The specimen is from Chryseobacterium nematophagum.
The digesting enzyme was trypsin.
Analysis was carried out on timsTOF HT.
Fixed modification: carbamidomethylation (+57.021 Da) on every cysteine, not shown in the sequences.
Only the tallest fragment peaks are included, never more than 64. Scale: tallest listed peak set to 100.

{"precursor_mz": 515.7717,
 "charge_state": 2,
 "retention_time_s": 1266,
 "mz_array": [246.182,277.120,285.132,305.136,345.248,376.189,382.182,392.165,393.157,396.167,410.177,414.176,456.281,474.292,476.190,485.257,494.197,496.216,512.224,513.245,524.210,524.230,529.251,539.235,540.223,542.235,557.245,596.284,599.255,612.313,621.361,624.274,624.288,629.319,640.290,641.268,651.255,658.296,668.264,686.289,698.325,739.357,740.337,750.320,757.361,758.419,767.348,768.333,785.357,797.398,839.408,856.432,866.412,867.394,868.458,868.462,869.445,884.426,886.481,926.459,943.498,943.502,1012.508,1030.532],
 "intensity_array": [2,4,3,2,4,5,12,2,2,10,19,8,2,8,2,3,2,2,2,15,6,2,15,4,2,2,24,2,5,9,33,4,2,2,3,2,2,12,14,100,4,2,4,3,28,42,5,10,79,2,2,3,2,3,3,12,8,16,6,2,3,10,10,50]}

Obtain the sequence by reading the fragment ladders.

Converting the precursor at m/z 515.7717 (2+) to neutral mass gives 1029.529 Da.

y ions in order from the C-terminus, measured from water plus a proton (19.018):
y2 246.182: +227.164 = a gap that fits K + V (order open)
y3 345.248: +99.066 = V
y4 474.292: +129.044 = E
y5 621.361: +147.069 = F
y6 758.419: +137.058 = H
y7 886.481: +128.062 = Q
y8 943.498: +57.017 = G
Beyond the last y ion, up to the whole peptide (MH+): 87.04 = S

Beginning at a proton (1.007), read the b ions from the N-terminus:
b? 410.177: +409.170 = a gap, left open
b? 557.245: +147.068 = F
b? 686.289: +129.044 = E
b? 785.357: +99.068 = V
b? 884.426: +99.069 = V
Interval from the last b ion to the full peptide (MH+ less H2O): 128.10 = K

It matches SGQHFEVVK, which is 1029.524 Da by calculation.

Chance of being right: 99%
Marked peaks: y2+ 246.182; y3+ 345.248; y4+ 474.292; y5+ 621.361; y6+ 758.419; y7+ 886.481; y8+ 943.498; b4+ 410.177; b5+ 557.245; b6+ 686.289; b7+ 785.357; b8+ 884.426; y4-H2O+ 456.281; y7-H2O+ 868.462; y7-NH3+ 869.445; b4-H2O+ 392.165; b5-H2O+ 539.235; b5-NH3+ 540.223; b7-H2O+ 767.348; b7-NH3+ 768.333; b8-H2O+ 866.412; b8-NH3+ 867.394; a4+ 382.182; a5+ 529.251; a6+ 658.296; a7+ 757.361; a8+ 856.432; parent+ 1030.532; internal FE 277.120; internal HF 285.132; internal FEV 376.189; internal HFE-H2O 396.167; internal HFE 414.176; internal HFEV 513.245; internal QHFE 542.235